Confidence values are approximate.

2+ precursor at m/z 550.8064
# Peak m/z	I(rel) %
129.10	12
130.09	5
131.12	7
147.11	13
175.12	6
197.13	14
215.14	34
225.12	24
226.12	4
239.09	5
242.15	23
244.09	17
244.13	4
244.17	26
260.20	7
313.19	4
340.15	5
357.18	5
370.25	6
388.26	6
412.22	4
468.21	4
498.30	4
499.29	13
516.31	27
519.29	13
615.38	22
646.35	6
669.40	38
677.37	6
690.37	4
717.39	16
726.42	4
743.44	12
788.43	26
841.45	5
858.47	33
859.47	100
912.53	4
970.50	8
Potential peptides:
* LQAAAESLAAR: 95%
Mods: none; Elemental formula: C46H81N15O16; Mass error: -0.3 ppm; Intensity explained: 38%; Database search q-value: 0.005; Protein match: Large ribosomal subunit protein mL50 (LOC113508802, A0A7E5X3E0); Residues: 33-43; Species: Trichoplusia ni; Precursor neutral mass: 1099.598 Da; Stretches of unproven order: L1-Q2, E6-A10
Fragment ions: y1 175.12, b2-NH3 225.12, b2 242.15, b3 313.19, y6 646.35, y7 717.39, y8 788.43, y9-H2O 841.45, y9 859.47, y10-NH3 970.50
Probable second peptide in the scan: ELDQVQQIK/2 at m/z 550.80, with y1 147.11, y2 260.20, y3 388.26, y4 516.31, y5 615.38, y6 743.44, y7 858.47

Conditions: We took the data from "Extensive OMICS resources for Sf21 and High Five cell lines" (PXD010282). The study covers Spodoptera frugiperda and Trichoplusia ni. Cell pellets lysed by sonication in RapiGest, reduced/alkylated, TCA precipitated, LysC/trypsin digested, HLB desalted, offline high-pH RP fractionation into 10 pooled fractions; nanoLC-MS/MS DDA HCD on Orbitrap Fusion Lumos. Recorded for this sample: strain: High Five; material: cells; extract: tryptic peptides, high pH reversed-phase prefractionated; method: MaxQuant Andromeda peak list, HCD FTMS. The proteins were cleaved with trypsin. Charge deconvolution was applied to those fragments whose charge was readable.